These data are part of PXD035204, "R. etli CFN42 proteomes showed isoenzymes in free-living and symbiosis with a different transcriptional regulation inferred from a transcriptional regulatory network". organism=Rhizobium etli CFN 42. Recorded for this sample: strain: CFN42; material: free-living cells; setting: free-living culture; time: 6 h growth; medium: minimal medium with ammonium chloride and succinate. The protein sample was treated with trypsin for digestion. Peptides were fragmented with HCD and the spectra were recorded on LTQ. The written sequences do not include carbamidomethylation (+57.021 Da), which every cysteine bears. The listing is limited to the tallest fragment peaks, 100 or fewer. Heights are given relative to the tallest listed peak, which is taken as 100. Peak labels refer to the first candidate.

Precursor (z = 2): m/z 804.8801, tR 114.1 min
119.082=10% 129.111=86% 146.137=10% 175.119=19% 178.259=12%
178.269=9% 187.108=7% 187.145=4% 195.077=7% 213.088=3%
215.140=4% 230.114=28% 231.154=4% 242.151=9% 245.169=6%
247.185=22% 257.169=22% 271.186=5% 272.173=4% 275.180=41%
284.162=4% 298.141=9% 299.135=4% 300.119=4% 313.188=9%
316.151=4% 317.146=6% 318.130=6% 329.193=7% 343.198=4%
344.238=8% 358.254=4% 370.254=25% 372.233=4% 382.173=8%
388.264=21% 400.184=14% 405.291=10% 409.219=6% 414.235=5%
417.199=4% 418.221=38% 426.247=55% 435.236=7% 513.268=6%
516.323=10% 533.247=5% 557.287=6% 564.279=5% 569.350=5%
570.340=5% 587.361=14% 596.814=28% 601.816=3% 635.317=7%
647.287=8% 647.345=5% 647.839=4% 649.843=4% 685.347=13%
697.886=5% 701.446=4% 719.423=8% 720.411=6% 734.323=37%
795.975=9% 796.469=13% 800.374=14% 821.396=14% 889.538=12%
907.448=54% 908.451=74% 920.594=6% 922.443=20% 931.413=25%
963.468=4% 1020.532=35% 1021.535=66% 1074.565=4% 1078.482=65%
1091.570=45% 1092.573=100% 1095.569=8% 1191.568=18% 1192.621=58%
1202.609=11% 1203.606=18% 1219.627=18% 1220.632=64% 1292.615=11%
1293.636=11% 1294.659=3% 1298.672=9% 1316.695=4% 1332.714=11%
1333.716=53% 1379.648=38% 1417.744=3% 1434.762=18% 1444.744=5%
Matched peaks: 175.119 = y_1, 329.193 = y_3, 426.247 = y_4, 557.287 = y_5, 685.347 = y_6, 800.374 = y_7, 931.413 = y_8, 1078.482 = y_9, 1191.568 = y_10, 1292.615 = y_11, 1379.648 = y_12, 230.114 = b_2, 317.146 = b_3, 409.219 = y_4-NH3, 213.088 = b_2-NH3, 299.135 = b_3-H2O, 300.119 = b_3-NH3, 400.184 = b_4-H2O, 513.268 = b_5-H2O
First choice: TQSTIFMDQMPPGR
Estimated probability: 99%
PTMs: none; Theoretical neutral mass: 1607.7436 Da; Error: +1.3 ppm; Share of listed intensity explained: 20%; Bonds covered: 11 of 13; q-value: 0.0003; Organism: Rhizobium etli; Observed mass: 1607.746 Da; Order not fixed by the main ion series: T1-Q2, P12-G13